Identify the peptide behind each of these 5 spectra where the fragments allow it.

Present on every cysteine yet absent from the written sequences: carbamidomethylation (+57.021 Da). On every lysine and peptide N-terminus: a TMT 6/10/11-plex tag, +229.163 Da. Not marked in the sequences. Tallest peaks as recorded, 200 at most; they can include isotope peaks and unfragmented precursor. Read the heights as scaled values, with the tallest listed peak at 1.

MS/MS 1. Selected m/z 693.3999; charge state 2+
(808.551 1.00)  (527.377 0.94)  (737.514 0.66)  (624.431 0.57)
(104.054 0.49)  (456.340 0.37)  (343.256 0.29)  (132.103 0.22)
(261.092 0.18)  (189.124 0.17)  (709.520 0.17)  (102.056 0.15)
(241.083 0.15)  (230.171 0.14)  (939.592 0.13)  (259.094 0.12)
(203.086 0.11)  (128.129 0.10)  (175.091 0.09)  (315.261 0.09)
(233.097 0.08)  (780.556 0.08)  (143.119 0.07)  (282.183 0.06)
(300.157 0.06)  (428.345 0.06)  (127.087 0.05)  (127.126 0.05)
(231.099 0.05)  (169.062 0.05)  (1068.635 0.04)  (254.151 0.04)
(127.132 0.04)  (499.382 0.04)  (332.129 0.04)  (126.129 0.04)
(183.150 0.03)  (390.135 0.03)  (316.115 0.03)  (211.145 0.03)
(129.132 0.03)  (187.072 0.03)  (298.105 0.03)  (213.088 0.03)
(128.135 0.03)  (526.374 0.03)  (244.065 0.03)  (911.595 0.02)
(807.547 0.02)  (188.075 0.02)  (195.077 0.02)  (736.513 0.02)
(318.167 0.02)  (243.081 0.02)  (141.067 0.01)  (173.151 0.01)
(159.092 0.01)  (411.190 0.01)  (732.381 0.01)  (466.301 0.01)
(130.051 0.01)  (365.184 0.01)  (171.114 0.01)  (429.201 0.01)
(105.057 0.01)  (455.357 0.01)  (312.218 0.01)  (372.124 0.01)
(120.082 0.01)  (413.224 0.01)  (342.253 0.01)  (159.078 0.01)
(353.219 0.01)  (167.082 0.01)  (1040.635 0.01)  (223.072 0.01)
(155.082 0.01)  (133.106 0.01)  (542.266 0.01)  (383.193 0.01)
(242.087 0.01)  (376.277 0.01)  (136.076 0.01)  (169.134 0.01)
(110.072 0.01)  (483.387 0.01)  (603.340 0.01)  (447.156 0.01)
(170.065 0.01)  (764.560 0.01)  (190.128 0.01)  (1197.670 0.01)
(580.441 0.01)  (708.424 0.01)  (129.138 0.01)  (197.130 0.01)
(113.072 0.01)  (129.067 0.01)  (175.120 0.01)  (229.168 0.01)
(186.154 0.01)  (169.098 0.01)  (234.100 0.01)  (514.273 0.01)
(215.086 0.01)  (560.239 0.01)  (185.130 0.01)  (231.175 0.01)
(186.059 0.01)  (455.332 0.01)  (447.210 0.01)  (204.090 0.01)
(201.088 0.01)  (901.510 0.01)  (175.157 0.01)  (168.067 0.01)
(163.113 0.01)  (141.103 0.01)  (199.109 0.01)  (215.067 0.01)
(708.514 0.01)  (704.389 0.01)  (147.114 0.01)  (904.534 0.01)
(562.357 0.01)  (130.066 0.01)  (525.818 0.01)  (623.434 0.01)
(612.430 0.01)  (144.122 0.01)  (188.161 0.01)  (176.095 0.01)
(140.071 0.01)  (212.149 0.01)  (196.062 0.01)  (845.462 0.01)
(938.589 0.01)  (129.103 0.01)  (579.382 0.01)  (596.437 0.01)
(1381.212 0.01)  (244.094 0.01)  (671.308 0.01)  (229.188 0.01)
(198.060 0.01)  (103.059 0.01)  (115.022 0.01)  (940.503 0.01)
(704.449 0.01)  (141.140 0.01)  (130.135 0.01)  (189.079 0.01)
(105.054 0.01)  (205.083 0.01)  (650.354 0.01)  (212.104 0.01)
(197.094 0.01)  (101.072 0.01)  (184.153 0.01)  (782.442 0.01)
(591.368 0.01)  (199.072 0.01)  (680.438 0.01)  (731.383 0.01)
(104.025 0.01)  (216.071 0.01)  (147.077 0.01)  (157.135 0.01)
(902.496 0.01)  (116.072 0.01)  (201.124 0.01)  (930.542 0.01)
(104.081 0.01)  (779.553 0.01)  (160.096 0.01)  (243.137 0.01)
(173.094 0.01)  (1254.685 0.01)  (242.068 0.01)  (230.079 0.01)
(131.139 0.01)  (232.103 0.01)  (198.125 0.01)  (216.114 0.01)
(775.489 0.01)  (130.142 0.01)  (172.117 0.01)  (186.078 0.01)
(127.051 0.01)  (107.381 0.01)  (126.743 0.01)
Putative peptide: no reliable match
Observed mass: 1384.785 Da

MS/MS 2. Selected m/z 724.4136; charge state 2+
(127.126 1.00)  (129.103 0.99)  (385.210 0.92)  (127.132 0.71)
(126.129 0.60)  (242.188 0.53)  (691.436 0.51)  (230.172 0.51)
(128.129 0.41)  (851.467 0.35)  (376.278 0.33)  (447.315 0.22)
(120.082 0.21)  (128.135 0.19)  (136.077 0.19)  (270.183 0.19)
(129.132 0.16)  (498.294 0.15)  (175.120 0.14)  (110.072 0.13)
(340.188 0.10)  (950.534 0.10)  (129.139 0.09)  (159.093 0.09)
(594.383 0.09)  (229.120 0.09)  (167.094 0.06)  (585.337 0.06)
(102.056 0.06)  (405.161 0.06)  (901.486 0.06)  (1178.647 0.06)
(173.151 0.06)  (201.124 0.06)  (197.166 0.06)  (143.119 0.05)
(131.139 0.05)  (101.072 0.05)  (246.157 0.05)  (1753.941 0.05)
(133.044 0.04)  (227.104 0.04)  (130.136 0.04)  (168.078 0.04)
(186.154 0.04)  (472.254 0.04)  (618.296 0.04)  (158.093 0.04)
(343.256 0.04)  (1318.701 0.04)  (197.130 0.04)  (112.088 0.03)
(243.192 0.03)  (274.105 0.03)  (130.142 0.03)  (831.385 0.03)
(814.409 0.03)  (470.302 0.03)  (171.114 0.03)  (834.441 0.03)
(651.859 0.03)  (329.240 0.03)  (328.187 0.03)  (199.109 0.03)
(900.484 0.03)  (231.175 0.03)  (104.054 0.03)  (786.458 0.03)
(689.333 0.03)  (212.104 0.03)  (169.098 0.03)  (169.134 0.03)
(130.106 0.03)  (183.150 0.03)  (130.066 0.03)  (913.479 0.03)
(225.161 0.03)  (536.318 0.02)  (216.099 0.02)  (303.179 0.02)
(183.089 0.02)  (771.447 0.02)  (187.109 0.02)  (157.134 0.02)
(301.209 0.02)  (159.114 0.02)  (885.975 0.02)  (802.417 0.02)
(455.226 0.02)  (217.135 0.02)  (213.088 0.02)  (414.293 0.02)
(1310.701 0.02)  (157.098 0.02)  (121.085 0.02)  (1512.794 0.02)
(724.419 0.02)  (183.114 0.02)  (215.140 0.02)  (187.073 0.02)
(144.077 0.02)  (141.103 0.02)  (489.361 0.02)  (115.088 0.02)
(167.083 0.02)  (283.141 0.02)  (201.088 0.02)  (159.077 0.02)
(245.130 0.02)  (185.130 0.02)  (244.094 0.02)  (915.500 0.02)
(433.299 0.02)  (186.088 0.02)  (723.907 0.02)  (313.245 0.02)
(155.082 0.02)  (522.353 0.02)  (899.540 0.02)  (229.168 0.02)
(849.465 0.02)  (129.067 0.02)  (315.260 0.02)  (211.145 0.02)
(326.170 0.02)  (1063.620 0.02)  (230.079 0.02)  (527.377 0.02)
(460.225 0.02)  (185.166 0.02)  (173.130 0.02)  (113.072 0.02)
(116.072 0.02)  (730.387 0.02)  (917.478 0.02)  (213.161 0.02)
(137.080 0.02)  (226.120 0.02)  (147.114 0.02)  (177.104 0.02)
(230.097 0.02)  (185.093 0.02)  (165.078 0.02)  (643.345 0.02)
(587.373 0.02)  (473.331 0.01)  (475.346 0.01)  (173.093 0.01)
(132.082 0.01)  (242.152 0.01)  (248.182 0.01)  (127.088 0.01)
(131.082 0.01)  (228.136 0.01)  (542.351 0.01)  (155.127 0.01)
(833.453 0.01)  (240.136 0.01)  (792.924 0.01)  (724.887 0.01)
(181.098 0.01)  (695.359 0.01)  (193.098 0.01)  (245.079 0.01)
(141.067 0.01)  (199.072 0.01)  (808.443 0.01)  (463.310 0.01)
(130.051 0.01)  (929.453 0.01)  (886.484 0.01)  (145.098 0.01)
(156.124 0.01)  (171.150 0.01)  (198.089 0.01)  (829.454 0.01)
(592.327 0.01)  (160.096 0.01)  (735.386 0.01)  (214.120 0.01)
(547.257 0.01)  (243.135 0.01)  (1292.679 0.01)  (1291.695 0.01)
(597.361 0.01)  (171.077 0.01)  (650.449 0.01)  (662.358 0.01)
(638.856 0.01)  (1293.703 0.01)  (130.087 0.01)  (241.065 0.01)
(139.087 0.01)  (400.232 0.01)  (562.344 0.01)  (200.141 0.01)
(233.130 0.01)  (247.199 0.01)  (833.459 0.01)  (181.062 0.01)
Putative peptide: unidentified
Observed mass: 1446.813 Da

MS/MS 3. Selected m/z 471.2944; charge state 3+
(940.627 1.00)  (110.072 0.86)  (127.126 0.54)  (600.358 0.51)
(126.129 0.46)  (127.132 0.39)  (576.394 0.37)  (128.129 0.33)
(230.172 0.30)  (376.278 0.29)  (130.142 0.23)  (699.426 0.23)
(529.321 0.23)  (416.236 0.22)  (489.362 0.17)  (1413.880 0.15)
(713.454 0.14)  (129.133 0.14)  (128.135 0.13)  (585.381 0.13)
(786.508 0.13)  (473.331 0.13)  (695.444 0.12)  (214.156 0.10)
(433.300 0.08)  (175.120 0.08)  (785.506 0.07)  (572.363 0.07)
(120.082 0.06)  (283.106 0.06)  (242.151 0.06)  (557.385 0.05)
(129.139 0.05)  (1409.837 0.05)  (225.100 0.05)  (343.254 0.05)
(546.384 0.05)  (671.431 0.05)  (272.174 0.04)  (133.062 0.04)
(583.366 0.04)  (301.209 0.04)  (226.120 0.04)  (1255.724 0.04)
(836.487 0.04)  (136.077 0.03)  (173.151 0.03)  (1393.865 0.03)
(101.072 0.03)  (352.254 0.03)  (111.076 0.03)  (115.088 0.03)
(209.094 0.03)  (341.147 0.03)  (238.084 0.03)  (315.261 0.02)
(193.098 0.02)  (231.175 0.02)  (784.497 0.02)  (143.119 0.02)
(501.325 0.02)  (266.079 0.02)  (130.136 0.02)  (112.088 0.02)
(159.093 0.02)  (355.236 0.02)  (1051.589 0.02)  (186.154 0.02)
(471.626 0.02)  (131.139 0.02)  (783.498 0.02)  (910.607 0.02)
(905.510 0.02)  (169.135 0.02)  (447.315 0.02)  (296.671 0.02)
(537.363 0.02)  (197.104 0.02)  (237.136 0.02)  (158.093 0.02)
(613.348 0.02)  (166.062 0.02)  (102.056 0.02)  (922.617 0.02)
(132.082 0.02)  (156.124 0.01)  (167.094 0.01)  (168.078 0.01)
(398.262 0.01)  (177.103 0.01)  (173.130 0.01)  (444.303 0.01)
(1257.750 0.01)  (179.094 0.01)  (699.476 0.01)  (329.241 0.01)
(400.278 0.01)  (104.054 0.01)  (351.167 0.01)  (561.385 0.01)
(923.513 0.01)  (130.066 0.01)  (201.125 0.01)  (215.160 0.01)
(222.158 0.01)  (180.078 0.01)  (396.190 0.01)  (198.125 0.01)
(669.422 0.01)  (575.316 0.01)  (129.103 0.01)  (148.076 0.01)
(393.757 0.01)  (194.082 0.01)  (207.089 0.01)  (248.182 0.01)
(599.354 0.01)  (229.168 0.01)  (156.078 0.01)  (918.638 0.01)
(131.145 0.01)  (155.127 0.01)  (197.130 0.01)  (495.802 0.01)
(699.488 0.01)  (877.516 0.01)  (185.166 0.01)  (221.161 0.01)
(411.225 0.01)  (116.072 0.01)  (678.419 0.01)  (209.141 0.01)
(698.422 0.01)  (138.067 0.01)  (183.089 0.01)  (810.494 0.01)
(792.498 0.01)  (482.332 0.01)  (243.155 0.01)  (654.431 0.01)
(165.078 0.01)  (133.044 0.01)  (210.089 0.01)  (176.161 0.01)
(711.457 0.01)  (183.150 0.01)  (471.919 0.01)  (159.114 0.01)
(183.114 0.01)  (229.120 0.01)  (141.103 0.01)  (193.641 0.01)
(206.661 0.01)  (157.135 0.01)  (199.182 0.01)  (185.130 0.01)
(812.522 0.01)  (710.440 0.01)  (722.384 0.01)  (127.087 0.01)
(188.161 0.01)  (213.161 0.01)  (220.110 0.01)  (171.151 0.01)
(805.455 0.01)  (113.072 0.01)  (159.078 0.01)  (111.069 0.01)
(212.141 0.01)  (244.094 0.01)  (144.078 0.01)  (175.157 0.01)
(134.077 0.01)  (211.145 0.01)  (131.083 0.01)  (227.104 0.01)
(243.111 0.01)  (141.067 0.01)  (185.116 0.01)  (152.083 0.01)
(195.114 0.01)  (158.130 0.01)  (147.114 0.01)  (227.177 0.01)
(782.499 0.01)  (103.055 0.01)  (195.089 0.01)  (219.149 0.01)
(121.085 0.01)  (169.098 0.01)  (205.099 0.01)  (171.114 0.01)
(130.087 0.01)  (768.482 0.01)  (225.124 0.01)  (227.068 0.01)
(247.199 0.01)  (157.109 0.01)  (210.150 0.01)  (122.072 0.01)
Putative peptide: ADLAVHSLK, 98%
PTMs: only the fixed ones
Monoisotopic mass: 1410.8600 Da
Precursor error: +0.9 ppm
Bonds covered: 8 of 8
Protein's organism: Cupriavidus necator
Observed mass: 1410.861 Da
What each peak is:
110.072 imm. H
111.076 imm. H M+1
126.129 reporter
127.126 reporter
127.132 reporter
128.129 reporter
128.135 reporter
129.133 reporter
129.139 reporter
130.136 reporter
130.142 reporter
131.139 reporter
131.145 reporter
143.119 int. AV-CO
157.135 int. LA-CO
171.114 int. AV
173.130 int. SL-CO
183.114 int. SL-H2O
185.130 int. LA
197.104 int. HS-CO
201.125 int. SL
207.089 int. HS-H2O
209.141 int. VH-CO
225.100 int. HS
229.120 int. DL
230.172 tag ion
231.175 tag ion M+1
237.136 int. VH
301.209 b1
376.278 y1
416.236 b2
489.362 y2
501.325 a3
529.321 b3
572.363 a4
576.394 y3
600.358 b4
671.431 a5
695.444 y4-H2O
699.426 b5
713.454 y4
812.522 y5
836.487 b6
905.510 b7-H2O
923.513 b7

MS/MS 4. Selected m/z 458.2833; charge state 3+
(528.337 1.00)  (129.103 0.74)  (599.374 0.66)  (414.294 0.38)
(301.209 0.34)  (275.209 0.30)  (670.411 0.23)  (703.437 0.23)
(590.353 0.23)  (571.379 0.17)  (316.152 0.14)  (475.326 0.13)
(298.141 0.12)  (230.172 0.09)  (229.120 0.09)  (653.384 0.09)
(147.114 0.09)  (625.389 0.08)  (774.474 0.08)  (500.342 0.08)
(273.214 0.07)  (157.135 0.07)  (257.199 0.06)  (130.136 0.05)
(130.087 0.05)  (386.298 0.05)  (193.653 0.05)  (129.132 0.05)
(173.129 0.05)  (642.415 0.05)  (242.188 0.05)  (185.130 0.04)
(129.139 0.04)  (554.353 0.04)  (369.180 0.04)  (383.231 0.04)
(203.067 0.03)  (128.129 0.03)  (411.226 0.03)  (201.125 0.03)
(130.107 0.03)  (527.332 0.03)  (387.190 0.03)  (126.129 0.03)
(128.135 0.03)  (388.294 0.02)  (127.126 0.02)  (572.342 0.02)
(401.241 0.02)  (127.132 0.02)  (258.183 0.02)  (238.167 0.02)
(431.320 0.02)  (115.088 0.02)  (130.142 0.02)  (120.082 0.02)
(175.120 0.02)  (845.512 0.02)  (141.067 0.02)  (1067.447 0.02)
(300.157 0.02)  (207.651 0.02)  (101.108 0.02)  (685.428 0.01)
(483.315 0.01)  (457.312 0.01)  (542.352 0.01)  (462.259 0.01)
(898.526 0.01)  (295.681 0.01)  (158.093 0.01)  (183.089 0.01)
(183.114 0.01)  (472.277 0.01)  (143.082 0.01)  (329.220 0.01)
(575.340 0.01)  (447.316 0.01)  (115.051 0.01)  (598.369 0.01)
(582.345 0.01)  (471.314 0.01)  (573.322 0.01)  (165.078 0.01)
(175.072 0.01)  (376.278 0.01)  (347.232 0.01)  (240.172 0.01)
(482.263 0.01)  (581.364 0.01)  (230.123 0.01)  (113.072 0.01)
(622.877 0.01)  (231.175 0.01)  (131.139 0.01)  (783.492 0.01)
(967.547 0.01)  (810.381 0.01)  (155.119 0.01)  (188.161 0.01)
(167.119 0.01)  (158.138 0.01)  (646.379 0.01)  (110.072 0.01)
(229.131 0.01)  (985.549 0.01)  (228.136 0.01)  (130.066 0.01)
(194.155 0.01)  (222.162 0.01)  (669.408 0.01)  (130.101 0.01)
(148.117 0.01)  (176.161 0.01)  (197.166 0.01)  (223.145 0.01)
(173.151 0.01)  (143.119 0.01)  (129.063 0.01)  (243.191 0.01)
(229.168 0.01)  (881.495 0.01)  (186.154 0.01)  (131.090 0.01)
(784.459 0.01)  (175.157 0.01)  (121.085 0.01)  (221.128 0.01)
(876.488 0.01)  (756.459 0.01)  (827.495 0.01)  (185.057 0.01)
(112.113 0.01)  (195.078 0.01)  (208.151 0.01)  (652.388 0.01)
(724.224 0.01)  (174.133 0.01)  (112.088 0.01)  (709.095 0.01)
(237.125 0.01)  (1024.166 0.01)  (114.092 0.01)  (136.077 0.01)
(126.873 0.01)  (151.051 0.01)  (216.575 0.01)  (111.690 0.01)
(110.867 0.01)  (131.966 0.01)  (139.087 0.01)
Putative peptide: no peptide assigned
Observed mass: 1371.828 Da

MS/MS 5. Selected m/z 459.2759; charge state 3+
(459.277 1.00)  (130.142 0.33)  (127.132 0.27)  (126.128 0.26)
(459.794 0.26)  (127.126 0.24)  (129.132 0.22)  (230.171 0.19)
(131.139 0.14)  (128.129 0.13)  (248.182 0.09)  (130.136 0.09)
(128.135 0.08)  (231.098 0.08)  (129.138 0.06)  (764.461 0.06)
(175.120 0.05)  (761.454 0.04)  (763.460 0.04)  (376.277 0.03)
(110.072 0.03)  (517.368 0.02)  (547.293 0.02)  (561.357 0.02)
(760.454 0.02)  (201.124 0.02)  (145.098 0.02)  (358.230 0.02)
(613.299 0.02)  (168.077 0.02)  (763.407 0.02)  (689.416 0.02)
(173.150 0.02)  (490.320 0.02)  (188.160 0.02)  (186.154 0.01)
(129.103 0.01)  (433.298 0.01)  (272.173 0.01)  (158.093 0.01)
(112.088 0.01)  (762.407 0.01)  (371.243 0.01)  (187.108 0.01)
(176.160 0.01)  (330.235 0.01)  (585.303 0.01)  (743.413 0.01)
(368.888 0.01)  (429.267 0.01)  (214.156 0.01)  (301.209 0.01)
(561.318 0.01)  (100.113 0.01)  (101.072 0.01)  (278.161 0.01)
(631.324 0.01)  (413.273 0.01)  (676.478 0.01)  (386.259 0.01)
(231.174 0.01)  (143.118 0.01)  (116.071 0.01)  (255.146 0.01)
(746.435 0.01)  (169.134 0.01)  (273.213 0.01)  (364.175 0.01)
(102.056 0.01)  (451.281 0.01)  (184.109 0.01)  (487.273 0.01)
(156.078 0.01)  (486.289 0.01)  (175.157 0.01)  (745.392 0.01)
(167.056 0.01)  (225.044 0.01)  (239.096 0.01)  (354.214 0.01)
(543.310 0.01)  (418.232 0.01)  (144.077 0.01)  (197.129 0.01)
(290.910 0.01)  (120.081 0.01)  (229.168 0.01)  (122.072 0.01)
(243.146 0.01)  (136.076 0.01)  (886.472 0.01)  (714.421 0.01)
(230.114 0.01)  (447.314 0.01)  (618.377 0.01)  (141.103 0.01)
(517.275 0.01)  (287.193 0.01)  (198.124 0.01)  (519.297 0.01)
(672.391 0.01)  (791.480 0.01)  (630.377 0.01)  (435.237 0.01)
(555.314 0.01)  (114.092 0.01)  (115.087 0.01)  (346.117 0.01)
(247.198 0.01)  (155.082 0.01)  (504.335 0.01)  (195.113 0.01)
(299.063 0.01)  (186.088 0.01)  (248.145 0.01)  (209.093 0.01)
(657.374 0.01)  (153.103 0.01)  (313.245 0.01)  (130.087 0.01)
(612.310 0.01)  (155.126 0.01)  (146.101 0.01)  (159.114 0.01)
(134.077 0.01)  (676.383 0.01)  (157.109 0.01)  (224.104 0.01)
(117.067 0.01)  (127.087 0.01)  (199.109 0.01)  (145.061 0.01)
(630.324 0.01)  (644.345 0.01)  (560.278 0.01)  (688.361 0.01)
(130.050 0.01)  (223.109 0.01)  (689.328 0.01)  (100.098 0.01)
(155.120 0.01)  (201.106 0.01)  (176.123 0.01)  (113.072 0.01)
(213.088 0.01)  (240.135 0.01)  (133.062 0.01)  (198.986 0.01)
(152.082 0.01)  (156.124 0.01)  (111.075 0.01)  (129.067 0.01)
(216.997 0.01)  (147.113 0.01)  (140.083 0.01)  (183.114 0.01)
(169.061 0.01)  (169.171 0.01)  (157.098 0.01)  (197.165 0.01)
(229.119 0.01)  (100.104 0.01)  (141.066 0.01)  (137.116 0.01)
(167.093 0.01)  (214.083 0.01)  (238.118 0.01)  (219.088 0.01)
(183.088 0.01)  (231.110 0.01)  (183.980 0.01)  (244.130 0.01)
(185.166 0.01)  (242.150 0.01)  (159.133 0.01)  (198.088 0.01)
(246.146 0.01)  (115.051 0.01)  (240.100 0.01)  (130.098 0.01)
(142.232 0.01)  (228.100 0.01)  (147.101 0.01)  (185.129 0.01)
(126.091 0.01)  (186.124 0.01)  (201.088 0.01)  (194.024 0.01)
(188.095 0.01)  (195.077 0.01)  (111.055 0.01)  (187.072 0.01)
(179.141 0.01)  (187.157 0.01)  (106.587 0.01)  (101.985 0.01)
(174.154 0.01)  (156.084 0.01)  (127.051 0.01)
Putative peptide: no confident match
Observed mass: 1374.806 Da

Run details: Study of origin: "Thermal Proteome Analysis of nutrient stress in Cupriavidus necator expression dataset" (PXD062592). Organism of origin: Cupriavidus necator H16. The study examines how Cupriavidus necator H16 responds to nitrogen limitation, which induces PHA bioplastic production. Cells were grown 48 h in minimal gluconate medium with full or limited ammonium. They were compared by expression proteomics and by TMT-labelled thermal proteome profiling of intact cells across a heat gradient. Protease: trypsin. The data come from Q Exactive. Fragment m/z values are singly charged equivalents where a charge could be assigned, and as recorded otherwise.